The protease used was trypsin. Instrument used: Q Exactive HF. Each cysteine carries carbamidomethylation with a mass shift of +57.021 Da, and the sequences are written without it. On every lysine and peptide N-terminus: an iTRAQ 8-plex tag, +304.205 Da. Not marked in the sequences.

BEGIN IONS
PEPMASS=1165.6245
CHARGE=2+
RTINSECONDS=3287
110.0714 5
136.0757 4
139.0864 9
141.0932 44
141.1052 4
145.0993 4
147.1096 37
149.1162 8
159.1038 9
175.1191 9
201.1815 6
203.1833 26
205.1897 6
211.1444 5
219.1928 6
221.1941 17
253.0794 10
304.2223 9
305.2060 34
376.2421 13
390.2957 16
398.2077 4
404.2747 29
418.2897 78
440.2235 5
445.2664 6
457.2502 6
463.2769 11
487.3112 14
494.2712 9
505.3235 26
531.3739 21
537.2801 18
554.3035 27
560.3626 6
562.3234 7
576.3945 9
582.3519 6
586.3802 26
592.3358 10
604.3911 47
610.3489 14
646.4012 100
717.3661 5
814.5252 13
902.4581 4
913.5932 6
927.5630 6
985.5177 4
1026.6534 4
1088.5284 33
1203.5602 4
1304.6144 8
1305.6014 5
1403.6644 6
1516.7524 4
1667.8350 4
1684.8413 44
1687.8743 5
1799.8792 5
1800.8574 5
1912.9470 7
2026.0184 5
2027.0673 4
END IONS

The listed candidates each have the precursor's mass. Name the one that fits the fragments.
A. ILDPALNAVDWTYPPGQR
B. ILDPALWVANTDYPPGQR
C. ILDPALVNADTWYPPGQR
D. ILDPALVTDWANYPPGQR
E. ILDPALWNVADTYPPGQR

Result: D, ILDPALVTDWANYPPGQR.

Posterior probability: 0.99
Fragment assignments: 136.08 (imm. Y); 175.12 (y(1)); 390.30 (a(1)); 418.29 (b(1)); 440.22 (y(4)-NH3); 457.25 (y(4)); 531.37 (b(2)); 537.28 (y(5)-NH3); 554.30 (y(5)); 646.40 (b(3)); 717.37 (y(6)); 902.46 (y(8)); 1026.65 (b(7)); 1088.53 (y(9)); 1203.56 (y(10)); 1304.61 (y(11)); 1403.66 (y(12)); 1516.75 (y(13)); 1667.84 (y(15)-NH3); 1684.84 (y(15)); 1799.88 (y(16)); 1912.95 (y(17))